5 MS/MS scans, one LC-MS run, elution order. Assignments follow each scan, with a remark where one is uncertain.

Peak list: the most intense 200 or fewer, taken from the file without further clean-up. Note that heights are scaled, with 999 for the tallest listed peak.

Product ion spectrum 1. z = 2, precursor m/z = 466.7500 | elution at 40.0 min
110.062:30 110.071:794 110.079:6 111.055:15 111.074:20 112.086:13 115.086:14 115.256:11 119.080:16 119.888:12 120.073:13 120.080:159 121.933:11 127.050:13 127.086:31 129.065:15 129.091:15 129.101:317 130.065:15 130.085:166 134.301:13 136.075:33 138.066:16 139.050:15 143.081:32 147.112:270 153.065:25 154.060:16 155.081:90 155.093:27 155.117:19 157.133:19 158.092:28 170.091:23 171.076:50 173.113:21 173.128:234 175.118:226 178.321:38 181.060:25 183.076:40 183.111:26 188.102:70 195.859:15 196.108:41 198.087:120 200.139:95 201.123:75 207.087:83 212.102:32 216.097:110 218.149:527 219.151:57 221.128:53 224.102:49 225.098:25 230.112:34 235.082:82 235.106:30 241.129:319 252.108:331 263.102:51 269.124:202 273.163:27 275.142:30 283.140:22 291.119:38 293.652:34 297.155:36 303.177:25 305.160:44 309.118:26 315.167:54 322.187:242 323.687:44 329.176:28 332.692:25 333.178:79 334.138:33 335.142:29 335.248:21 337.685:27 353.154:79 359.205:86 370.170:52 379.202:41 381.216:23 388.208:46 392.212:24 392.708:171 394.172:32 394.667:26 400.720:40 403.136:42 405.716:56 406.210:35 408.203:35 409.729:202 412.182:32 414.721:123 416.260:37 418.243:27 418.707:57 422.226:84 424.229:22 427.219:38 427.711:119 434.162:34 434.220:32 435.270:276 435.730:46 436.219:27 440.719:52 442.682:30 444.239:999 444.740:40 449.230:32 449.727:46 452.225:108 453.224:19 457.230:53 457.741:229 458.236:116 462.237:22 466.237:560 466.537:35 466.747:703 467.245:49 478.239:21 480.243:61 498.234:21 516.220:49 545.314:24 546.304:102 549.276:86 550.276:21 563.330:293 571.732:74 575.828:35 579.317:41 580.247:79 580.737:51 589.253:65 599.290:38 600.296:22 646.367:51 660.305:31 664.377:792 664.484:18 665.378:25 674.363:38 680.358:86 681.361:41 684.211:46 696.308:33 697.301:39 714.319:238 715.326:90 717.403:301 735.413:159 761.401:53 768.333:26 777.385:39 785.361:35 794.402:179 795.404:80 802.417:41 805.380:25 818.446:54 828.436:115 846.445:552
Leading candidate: NT[-18.0106]ATQLFR (moderate); NTAT[-18.0106]QLFR (very low)
Measured neutral mass: 931.485 Da
Fragment matches (top candidate):
- imm R-NH3, 112.086
- imm F, 120.080
- y1-NH3, 158.092
- a2, 170.091
- y1, 175.118
- b2-NH3, 181.060
- b2, 198.087
- a3, 241.129
- b3, 269.124
- y2-NH3, 305.160
- y2, 322.187
- y5-H2O++, 323.687
- y5++, 332.692
- y6-H2O++, 359.205
- b4, 370.170
- y7-H2O++, 400.720
- y7++, 409.729
- y3-NH3, 418.243
- y3, 435.270
- parent-H2O++, 457.741
- parent-NH3++, 458.236
- parent++, 466.747
- parent++ M+1, 467.245
- b5, 498.234
- y4-H2O, 545.314
- y4-NH3, 546.304
- y4, 563.330
- y5-H2O, 646.367
- y5, 664.377
- y5 M+1, 665.378
- y6-H2O, 717.403
- y6, 735.413
- y7, 818.446

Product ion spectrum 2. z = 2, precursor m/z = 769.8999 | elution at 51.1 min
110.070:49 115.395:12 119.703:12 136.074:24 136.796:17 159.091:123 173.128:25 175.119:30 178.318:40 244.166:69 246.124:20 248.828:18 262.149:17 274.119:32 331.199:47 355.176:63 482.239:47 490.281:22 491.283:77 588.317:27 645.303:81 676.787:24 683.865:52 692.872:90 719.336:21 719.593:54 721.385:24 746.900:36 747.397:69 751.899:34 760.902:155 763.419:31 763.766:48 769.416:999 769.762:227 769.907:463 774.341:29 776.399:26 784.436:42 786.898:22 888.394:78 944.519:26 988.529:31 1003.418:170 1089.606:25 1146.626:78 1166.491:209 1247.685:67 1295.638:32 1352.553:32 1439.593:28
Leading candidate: PGHTGTVISTAWSPK (very high)
Share of listed intensity explained: 33%; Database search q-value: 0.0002; Measured neutral mass: 1537.785 Da; Specificity: one end was not made by the enzyme; Order taken from the database: T6-I8, S9-T10, A11-W12, P14-K15
Fragment matches:
- imm H, 110.070
- imm W, 159.091
- y2, 244.166
- y3, 331.199
- y5, 588.317
- y13-H2O++, 683.865
- y13++, 692.872
- y14++, 721.385
- parent-H2O++, 760.902
- b8, 763.419
- parent++, 769.907
- y7, 776.399
- y10, 1089.606
- y11, 1146.626
- y12, 1247.685
- b13, 1295.638

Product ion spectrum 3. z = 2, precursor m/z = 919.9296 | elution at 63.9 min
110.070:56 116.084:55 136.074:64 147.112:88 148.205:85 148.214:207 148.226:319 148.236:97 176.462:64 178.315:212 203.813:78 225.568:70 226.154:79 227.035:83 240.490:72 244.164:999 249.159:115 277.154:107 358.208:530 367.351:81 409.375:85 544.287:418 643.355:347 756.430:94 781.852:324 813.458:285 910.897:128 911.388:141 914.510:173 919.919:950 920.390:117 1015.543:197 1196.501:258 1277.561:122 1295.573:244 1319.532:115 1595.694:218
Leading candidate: YIMQC[+47.9847]HTTGLVWNPK (moderate)
Measured neutral mass: 1837.845 Da
Fragment matches:
- imm H, 110.070
- imm Y, 136.074
- y1, 147.112
- y2-H2O, 226.154
- y2, 244.164
- a2, 249.159
- b2, 277.154
- y3, 358.208
- y4, 544.287
- y5, 643.355
- y6, 756.430
- y13++, 781.852
- y7, 813.458
- y8, 914.510
- y9, 1015.543
- b10, 1196.501
- b11-H2O, 1277.561
- b11, 1295.573
- b13, 1595.694

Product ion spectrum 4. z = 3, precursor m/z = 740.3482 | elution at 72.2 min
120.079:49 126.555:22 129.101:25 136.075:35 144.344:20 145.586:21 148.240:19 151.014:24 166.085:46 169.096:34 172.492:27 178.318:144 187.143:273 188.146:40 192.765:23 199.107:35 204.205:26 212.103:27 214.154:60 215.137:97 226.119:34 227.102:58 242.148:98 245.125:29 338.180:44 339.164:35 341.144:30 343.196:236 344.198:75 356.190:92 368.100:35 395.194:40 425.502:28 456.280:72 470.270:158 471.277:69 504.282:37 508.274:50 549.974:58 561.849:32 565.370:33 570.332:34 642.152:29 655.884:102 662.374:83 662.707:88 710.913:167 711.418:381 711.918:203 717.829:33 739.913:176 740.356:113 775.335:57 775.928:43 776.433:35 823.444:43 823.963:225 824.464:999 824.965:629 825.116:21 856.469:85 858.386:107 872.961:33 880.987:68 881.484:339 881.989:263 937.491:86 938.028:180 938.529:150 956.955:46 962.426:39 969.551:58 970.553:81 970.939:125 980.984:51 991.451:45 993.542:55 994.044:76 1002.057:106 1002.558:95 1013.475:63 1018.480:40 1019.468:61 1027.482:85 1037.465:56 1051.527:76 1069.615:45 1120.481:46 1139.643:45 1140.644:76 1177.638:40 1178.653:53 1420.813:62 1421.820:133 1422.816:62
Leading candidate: EEGGRYTPFMNNYRPQLF (high)
Share of listed intensity explained: 11%; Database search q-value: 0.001; Measured neutral mass: 2218.023 Da; Specificity: one end was not made by the enzyme; Order taken from the database: G3-F9, Y13-R14, P15-Q16
Fragment matches:
- imm F, 120.079
- imm Y, 136.075
- y1, 166.085
- y4, 504.282
- b7-H2O, 775.335
- y6, 823.444
- b14++, 858.386
- y7, 937.491
- b16-NH3++, 962.426
- b16++, 970.939
- y16++, 980.984
- b17-H2O++, 1018.480
- b9-H2O, 1019.468
- b17++, 1027.482
- b9, 1037.465
- y8, 1051.527

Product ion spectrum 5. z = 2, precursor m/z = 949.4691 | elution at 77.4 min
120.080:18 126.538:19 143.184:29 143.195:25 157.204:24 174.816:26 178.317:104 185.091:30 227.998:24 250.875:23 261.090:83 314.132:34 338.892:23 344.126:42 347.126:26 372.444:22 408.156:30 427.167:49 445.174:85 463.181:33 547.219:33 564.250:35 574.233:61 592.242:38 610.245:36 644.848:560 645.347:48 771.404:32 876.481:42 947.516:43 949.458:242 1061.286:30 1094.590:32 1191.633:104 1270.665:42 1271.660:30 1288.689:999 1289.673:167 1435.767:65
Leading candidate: MQ[+0.9840]TTFPPFATSAVSGLNK (high)
Share of listed intensity explained: 68%; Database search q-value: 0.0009; Measured neutral mass: 1896.924 Da; Order taken from the database: M1-Q2, T10-K18
Fragment matches:
- imm F, 120.080
- b2, 261.090
- b3-H2O, 344.126
- b4-H2O, 445.174
- b4, 463.181
- b5-H2O, 592.242
- b5, 610.245
- y13++, 644.848
- y13++ M+1, 645.347
- y9, 876.481
- y10, 947.516
- y11, 1094.590
- y12, 1191.633
- y13-H2O, 1270.665
- y13-H2O M+1, 1271.660
- y13, 1288.689
- y14, 1435.767

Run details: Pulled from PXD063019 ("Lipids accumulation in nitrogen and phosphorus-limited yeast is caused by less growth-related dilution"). The study covers Yarrowia lipolytica and Rhodotorula toruloides. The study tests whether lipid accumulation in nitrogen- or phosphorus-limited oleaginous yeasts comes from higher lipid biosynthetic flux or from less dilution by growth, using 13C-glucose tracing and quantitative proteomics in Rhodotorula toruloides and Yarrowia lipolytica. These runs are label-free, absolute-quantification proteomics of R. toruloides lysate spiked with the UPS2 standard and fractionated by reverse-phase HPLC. The sample: strain: IFO0880; material: cells; method: label-free data-dependent acquisition, Orbitrap Fusion Lumos. Cleavage enzyme: trypsin. Fragmented by HCD.